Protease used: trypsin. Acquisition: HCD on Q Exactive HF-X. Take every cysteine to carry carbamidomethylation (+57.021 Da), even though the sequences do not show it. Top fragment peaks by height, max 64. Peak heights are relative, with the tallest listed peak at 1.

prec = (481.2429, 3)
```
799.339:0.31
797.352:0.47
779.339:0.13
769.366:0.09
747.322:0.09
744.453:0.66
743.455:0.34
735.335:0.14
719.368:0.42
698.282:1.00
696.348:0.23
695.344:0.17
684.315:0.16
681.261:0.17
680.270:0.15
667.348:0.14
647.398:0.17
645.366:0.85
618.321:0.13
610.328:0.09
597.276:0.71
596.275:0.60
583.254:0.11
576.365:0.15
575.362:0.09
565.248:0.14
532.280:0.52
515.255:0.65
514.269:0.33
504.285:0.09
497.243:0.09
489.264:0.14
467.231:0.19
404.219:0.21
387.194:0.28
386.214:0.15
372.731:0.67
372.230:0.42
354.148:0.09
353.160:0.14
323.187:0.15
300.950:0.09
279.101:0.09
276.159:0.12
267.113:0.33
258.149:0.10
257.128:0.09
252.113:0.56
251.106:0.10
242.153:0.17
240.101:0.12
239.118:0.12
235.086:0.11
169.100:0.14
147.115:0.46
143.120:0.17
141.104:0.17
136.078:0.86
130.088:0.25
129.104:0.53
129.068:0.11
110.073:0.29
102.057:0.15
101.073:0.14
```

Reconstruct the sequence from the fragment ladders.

With a charge of 3+, the precursor at m/z 481.2429 amounts to 1440.707 Da as a neutral molecule.

y series, C-terminal residue first, counted from water plus a proton (19.018):
y1 147.115: +128.097 = K
y2 276.159: +129.044 = E
y3 404.219: +128.060 = Q
y4 532.280: +128.061 = Q
y5 645.366: +113.086 = L/I
How far from the last y ion to MH+? 796.35 = an unresolved gap

b ladder, starting at 1.007 for a proton, read from the N-terminus:
b2 252.113: +251.106 = maybe H + N; order not shown
b3 353.160: +101.047 = T
b5 583.254: +230.094 = maybe E + T, or M + V; order not shown
b6 698.282: +115.028 = D
b7 797.352: +99.070 = V

Putting the steps together: [251.106]T[230.094]DVLQQEK. This is not a full sequence. L stands for leucine or isoleucine, which have the same mass.

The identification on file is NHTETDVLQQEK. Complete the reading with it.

The gap of 251.106 is NH, calculated 251.102.
The gap of 230.094 is ET, calculated 230.090.
The whole peptide comes to 1440.684 Da, against 1440.707 measured.

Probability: 0.99
Assignments: y1 (147.115) | y2 (276.159) | y3 (404.219) | y4 (532.280) | y5 (645.366) | y5^2+ (323.187) | b2 (252.113) | b3 (353.160) | b5 (583.254) | b6 (698.282) | b7 (797.352) | y1-H2O (129.104) | y1-NH3 (130.088) | y2-H2O (258.149) | y3-NH3 (387.194) | y4-H2O (514.269) | y4-NH3 (515.255) | b2-NH3 (235.086) | b5-H2O (565.248) | b6-H2O (680.270) | b6-NH3 (681.261) | b7-H2O (779.339) | int. HT (239.118) | int. LQ (242.153) | int. QQ (257.128) | imm(Q) (101.073) | imm(E) (102.057) | imm(H) (110.073)
Probable second peptide in the scan: HESLEVPASNVKK, charge 3, m/z 479.94; its peaks: b2 (267.113) | b3 (354.148) | b4 (467.231) | y5 (575.362) | b5 (596.275) | b6 (695.344) | y7 (743.455)